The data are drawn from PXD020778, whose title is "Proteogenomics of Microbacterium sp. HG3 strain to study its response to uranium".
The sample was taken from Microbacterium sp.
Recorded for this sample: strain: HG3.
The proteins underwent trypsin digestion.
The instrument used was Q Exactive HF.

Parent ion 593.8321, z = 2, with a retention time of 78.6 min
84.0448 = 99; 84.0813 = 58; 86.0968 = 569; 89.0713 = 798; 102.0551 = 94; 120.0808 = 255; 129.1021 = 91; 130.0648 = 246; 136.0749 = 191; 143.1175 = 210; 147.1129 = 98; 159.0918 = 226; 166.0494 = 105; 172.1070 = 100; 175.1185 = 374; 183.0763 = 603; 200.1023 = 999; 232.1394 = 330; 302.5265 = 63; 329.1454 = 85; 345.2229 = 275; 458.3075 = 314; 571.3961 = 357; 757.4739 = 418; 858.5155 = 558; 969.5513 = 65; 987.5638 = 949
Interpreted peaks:
175.1185: y1
232.1394: y2
345.2229: y3
458.3075: y4
571.3961: y5
757.4739: y6
858.5155: y7
987.5638: y8
200.1023: b2
329.1454: b3
969.5513: y8-H2O
183.0763: b2-NH3
172.1070: a2
84.0448: immonium E-H2O
86.0968: immonium L/I
102.0551: immonium E
159.0918: immonium W
Likeliest peptide: AQETWLLLGR
Conf.: 0.99
PTMs: none | Calculated mass: 1185.6506 Da | Bonds covered: 8 of 9 | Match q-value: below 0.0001